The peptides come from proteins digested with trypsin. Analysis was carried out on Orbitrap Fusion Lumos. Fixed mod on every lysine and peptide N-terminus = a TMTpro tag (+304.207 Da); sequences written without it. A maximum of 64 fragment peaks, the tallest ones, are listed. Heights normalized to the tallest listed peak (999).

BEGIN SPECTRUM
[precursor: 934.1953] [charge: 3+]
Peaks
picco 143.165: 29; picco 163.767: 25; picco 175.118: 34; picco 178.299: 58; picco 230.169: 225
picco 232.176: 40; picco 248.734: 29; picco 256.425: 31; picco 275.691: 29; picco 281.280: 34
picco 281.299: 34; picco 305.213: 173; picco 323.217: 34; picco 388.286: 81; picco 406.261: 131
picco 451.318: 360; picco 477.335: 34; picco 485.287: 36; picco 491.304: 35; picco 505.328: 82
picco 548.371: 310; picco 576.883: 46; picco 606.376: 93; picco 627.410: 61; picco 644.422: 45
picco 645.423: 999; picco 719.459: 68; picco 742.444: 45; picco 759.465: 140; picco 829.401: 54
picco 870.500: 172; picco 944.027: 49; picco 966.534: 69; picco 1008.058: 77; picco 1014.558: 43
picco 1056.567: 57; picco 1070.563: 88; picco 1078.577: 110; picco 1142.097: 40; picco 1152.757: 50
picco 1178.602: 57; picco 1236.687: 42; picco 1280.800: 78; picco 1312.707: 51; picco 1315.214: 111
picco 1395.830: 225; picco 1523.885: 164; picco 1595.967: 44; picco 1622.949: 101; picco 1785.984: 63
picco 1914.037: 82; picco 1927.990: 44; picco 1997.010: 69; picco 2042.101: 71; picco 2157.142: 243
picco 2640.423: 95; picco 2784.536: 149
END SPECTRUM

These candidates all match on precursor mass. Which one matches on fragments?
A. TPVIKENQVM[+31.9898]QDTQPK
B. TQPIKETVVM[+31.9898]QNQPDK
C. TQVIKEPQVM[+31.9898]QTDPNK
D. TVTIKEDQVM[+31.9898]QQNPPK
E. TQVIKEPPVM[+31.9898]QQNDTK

D
The matched b and y ions number 3 for A, 2 for B, 2 for C, 18 for D and 2 for E.

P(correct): 0.90
Fragment matches:
y1: 451.32
y2: 548.37
y3: 645.42
y3²⁺: 323.22
y4: 759.47
y7: 1178.60
b1: 406.26
b2: 505.33
b3: 606.38
b4: 719.46
b6: 1280.80
b7: 1395.83
b8: 1523.89
b9: 1622.95
b10: 1785.98
b11: 1914.04
b12: 2042.10
b13²⁺: 1078.58
y3-H2O: 627.41
y4-NH3: 742.44
y5-NH3: 870.50
a2: 477.34
intact tag: 305.21